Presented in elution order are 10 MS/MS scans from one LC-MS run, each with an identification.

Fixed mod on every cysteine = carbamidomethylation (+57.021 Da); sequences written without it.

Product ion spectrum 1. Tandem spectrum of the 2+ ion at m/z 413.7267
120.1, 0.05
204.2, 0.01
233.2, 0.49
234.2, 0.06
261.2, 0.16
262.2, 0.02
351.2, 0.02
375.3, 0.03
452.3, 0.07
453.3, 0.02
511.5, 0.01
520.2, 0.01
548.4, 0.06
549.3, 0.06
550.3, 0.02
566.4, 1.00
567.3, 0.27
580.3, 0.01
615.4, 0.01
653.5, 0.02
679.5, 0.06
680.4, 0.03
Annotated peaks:
566.4  y5
233.2  a2
567.3  y5 13C
261.2  b2
452.3  y4
679.5  y6
548.4  y5-H2O
680.4  b6
375.3  b3
351.2  y3
453.3  y4 13C
204.2  y2
Potential peptides:
#1 FINTFGK (prob. 0.99)

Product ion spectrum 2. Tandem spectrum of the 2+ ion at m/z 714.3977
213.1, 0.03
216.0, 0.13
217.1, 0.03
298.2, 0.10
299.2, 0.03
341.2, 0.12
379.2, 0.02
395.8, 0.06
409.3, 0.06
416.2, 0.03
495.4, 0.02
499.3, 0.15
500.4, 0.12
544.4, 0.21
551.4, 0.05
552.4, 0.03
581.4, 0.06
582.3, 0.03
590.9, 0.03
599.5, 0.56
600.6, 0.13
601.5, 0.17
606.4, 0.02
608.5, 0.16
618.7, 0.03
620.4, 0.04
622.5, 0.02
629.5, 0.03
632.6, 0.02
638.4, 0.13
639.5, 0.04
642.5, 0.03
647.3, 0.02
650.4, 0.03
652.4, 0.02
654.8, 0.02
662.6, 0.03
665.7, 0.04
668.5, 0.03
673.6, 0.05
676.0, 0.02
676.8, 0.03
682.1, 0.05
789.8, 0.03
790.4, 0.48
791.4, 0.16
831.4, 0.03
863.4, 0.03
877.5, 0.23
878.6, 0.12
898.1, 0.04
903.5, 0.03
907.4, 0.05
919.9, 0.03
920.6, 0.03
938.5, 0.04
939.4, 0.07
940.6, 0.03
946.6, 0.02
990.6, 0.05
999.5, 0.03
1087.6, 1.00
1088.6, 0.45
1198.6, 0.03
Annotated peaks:
1087.6  y10
599.5  y11-H2O++
790.4  y7
1088.6  y10 13C
877.5  y8
544.4  y10++
608.5  y11++
791.4  y7 13C
638.4  b6
341.2  b3
878.6  y8 13C
395.8  y7++
990.6  y9
551.4  b5
639.5  b6 13C
620.4  b6-H2O
213.1  b2
1198.6  y11-NH3
Potential peptides:
#1 VLQPISPPTNFSK (prob. 0.99)

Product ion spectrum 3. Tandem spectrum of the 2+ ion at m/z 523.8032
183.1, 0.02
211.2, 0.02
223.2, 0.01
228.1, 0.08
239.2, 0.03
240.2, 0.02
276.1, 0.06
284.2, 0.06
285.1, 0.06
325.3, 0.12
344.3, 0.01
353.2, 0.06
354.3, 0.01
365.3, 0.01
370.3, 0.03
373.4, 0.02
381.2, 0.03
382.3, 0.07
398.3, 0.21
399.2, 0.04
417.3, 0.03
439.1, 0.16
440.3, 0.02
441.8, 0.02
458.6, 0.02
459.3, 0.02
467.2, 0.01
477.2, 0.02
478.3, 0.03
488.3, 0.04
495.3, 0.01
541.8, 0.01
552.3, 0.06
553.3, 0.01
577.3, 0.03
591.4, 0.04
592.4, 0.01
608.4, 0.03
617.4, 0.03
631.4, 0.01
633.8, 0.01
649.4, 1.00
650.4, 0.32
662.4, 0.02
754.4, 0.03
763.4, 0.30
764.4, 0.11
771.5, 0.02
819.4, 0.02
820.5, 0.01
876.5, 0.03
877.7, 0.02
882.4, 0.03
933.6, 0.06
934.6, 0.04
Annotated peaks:
649.4  y5
650.4  y5 13C
763.4  y6
398.3  b4
439.1  y3
325.3  y5++
764.4  y6 13C
382.3  y6++
276.1  y2
284.2  b3
552.3  y4
933.6  y8
591.4  b6-NH3
399.2  b4 13C
934.6  y8 13C
876.5  y7
478.3  b5-NH3
381.2  b4-NH3
608.4  b6
370.3  a4
754.4  b7-NH3
877.7  y7 13C
440.3  y3 13C
495.3  b5
553.3  y4 13C
592.4  b6-NH3 13C
Potential peptides:
#1 LGLNPLYTR (prob. 0.99)

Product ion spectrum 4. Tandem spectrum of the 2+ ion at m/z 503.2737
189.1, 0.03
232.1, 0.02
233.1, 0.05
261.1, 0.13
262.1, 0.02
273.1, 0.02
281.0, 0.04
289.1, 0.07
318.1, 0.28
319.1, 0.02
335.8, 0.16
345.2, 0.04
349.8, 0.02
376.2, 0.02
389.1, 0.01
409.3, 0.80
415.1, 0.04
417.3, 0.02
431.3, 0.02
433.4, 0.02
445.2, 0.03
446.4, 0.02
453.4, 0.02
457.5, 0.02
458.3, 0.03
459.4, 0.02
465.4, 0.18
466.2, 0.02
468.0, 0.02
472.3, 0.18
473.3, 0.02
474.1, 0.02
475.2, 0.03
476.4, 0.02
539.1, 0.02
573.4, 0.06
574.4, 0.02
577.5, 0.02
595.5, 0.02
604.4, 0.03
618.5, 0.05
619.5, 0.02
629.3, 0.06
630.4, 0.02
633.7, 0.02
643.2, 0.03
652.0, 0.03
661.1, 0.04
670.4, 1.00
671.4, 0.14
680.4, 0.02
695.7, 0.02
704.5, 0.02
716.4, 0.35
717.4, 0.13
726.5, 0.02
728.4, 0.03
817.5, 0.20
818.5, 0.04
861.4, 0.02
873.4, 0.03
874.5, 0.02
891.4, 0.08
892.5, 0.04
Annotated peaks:
670.4  y6
409.3  y7++
318.1  b3-H2O
817.5  y7
335.8  y6++
671.4  y6 13C
573.4  y5
345.2  y3
818.5  y7 13C
458.3  y4
189.1  b2
643.2  b6-H2O
232.1  y2
574.4  y5 13C
Potential peptides:
#1 TSFPDILGR (prob. 0.99)

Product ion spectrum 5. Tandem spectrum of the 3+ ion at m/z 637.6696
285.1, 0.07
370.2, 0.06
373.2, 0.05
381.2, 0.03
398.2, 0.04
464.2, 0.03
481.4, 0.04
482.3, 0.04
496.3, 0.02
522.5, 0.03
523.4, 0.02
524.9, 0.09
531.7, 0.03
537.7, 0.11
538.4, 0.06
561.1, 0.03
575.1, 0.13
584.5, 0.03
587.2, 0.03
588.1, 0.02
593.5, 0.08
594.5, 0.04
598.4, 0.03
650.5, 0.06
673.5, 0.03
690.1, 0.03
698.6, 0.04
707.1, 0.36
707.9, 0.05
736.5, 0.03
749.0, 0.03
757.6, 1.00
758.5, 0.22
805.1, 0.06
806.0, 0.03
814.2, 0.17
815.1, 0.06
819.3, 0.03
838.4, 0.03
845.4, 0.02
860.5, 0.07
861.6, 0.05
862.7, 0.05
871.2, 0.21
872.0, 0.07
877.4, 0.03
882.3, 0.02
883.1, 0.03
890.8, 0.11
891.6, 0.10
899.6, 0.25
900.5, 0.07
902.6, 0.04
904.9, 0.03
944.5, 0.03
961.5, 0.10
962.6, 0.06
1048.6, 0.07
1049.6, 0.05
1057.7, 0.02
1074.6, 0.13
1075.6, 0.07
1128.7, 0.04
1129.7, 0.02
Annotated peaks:
757.6  y13++
707.1  y12++
899.6  y16++
871.2  y15++
814.2  y14++
575.1  y15-H2O+++
890.8  y16-H2O++ or y16-NH3++
537.7  b10++
524.9  y9++
593.5  y10++
285.1  b3
1048.6  y9
1049.6  y9 13C
398.2  b4
838.4  y7
883.1  b16++
496.3  y4
Potential peptides:
#1 LGNLTINHPLNLDDSFK (prob. 0.99)

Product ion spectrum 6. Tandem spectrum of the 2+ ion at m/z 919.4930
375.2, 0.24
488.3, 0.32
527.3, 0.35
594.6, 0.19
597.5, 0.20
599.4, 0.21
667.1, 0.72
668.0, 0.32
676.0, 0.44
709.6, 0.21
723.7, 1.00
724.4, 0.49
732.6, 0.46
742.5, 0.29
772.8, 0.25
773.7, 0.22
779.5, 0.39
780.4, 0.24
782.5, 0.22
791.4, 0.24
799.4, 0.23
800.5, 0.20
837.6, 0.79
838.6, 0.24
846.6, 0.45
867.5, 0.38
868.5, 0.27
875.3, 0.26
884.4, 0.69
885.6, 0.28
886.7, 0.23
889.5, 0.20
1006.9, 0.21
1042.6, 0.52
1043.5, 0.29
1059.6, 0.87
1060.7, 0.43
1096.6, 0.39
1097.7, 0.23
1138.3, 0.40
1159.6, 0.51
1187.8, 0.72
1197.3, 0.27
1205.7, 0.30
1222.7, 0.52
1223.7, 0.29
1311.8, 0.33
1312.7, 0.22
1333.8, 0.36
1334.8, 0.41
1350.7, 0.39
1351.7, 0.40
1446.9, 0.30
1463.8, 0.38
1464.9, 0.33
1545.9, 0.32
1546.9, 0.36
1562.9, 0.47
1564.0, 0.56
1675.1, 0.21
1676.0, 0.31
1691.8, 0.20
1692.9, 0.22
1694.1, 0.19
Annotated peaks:
1059.6  b9
1564.0  b13 13C
1222.7  b10
1042.6  b9-NH3
1562.9  b13
732.6  b12++
846.6  b14++ or y14-H2O++
676.0  b11++
1060.7  b9 13C
1351.7  b11 13C
1350.7  b11
779.5  y6
1096.6  y9
1463.8  b12
527.3  b4
1464.9  b12 13C
1311.8  y11
488.3  y4
1446.9  b12-NH3
1205.7  b10-NH3
742.5  b6
1223.7  b10 13C
1043.5  b9-NH3 13C
780.4  y6 13C
375.2  y3
799.4  b7
1097.7  y9 13C
1312.7  y11 13C
599.4  y5-NH3
1691.8  b14
Potential peptides:
#1 QRIESQGLFYQLVEK (prob. 0.99)

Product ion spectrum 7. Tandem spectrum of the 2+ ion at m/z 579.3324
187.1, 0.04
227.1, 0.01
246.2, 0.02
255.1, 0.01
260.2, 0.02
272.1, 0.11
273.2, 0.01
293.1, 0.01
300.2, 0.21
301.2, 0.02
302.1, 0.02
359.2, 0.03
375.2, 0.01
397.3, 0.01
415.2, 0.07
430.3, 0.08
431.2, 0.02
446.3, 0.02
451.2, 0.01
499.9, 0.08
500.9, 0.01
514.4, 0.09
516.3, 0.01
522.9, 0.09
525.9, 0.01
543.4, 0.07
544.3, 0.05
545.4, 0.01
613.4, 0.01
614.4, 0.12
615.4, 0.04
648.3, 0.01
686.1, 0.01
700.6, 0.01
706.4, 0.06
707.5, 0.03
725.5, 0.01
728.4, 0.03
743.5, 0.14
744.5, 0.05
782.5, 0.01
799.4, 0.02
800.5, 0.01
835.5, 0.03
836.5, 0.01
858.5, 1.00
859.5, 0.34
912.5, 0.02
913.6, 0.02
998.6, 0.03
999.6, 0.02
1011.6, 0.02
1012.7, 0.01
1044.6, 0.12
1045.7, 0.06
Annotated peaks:
858.5  y8
859.5  y8 13C
300.2  b2
743.5  y7
1044.6  y9
614.4  y6
272.1  a2
522.9  y9++
430.3  y4
543.4  y5
415.2  b3
1045.7  y9 13C
744.5  y7 13C
728.4  b6
359.2  y3
799.4  b7
431.2  y4 13C
912.5  b8
1011.6  b9
246.2  y2
913.6  b8 13C
1012.7  b9 13C
800.5  b7 13C
Potential peptides:
#1 IWDEALAIVK (prob. 0.99)

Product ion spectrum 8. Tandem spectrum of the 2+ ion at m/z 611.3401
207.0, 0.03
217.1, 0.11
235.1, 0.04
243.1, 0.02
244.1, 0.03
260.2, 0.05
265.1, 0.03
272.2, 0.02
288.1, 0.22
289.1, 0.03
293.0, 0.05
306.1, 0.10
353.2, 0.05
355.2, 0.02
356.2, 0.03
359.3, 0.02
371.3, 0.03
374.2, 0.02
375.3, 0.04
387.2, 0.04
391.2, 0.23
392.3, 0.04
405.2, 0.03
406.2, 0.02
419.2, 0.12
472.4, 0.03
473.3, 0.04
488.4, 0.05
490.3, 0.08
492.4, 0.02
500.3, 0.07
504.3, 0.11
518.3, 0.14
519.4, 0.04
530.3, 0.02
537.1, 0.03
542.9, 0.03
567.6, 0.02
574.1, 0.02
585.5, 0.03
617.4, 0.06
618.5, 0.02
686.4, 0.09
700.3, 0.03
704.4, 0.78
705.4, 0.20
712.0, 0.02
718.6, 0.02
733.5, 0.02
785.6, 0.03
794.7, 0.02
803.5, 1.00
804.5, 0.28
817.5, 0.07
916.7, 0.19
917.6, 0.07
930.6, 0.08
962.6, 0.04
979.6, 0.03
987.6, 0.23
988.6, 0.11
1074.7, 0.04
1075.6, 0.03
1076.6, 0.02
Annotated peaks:
803.5  y7
704.4  y6
804.5  y7 13C
391.2  a4
987.6  y9
288.1  b3-H2O
705.4  y6 13C
916.7  y8
518.3  b5
419.2  b4
504.3  y4
217.1  b2-H2O
988.6  y9 13C
306.1  b3
686.4  y6-H2O
490.3  a5
917.6  y8 13C
500.3  b5-H2O
617.4  y5
260.2  y2
235.1  b2
375.3  y3
962.6  b9
519.4  b5 13C
1074.7  y10
1075.6  b10
243.1  y2-NH3
618.5  y5 13C
1076.6  b10 13C
718.6  b7
Potential peptides:
#1 FSAIVSLEDLK (prob. 0.99)

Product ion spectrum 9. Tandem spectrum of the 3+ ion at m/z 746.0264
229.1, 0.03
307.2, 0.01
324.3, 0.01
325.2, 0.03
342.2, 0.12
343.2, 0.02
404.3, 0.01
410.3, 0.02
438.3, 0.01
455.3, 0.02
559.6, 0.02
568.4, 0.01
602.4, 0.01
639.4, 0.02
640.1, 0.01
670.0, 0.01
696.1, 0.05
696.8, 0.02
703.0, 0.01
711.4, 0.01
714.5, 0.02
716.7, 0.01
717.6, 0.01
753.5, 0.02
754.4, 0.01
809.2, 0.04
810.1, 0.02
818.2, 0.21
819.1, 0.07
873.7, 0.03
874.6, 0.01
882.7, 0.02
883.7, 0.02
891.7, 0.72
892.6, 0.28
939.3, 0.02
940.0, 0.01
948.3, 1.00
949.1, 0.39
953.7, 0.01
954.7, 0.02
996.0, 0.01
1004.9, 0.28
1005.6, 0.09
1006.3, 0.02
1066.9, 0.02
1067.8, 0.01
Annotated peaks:
948.3  y16++
891.7  y15++
1004.9  y17++
818.2  y14++
342.2  b3
696.1  y12++
229.1  b2
325.2  b3-NH3
639.4  y11++
455.3  b4
954.7  y9
Potential peptides:
#1 NNILFEDLCYGNHLESLGK (prob. 0.99)

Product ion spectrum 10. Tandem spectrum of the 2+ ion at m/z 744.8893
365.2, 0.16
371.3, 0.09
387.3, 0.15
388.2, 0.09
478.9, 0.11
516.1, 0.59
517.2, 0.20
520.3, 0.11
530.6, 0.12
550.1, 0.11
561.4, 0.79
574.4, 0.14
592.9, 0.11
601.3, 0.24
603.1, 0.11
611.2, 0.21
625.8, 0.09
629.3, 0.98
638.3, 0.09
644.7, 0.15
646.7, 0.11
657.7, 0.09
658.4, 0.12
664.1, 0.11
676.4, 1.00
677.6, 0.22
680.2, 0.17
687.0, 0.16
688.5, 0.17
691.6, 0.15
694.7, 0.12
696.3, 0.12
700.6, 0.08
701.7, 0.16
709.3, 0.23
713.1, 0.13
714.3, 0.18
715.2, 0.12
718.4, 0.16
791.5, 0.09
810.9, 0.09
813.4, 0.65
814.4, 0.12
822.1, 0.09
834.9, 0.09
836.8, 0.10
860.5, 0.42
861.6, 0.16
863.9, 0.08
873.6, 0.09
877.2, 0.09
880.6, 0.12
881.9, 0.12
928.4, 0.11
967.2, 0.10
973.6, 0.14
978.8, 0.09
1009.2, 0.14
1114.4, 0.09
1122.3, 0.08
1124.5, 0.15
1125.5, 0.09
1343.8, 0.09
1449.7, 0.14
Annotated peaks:
676.4  y6
629.3  b5
561.4  y5
813.4  b7
516.1  b4
860.5  y8
601.3  a5
677.6  y6 13C
517.2  b4 13C
861.6  y8 13C
365.2  y3
1124.5  b10
387.3  b3
973.6  y9
814.4  b7 13C
928.4  b8
1125.5  b10 13C
Potential peptides:
#1 (pyro)-QFQELLADPVFAK (prob. 0.99)

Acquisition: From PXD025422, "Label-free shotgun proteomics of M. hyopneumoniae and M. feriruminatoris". The study's record names Mesomycoplasma hyopneumoniae 232 and Mycoplasma feriruminatoris. Protease used: trypsin. Setup: LTQ Orbitrap Velos, CID. MS2 resolution: low (0.5 m/z tolerance).